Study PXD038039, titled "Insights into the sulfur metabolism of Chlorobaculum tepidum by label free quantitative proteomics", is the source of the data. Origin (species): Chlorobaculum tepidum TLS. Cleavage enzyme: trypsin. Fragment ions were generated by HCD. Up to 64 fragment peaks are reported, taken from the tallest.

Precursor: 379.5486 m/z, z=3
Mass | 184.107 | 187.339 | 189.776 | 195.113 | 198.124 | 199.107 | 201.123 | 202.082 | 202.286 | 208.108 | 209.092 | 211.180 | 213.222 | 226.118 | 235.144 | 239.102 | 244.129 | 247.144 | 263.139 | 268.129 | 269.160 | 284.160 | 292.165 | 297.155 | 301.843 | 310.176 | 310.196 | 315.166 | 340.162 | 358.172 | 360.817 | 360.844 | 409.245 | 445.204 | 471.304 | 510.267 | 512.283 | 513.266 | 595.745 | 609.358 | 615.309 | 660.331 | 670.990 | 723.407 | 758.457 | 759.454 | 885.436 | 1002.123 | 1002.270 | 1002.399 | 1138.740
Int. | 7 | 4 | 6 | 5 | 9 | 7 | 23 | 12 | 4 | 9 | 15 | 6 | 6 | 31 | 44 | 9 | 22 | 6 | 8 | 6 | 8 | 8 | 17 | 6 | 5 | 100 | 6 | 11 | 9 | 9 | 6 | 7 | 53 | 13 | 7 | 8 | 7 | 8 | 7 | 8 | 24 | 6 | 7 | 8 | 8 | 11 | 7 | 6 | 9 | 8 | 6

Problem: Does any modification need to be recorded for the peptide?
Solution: Nope.

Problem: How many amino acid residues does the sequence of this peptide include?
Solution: It contains 10 residues.

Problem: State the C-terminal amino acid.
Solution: K = lysine.

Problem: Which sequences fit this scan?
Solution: GLDKNSIVYK, 99%

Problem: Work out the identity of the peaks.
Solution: b(4)-NH3++ 199.11, b(3)-H2O 268.13, y(2)-H2O 292.17, int. NSI-H2O 297.16, y(2) 310.18, int. NSI 315.17, int. DKN 358.17, y(3) 409.25, int. DKNS 445.20, b(5)-H2O 510.27, y(5) 609.36, b(6) 615.31, y(6) 723.41

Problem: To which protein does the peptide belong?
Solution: Deoxyhypusine synthase-like protein (CT0011, Q8KGF7), residues 176 to 185.

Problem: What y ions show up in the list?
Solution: y2, y3, y5 and y6.

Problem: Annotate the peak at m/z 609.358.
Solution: m/z: 609.358 | Ion: y(5) | Description: the last 5 residues (SIVYK), charge 1+

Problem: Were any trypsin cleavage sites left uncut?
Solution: The count is 1, after K4.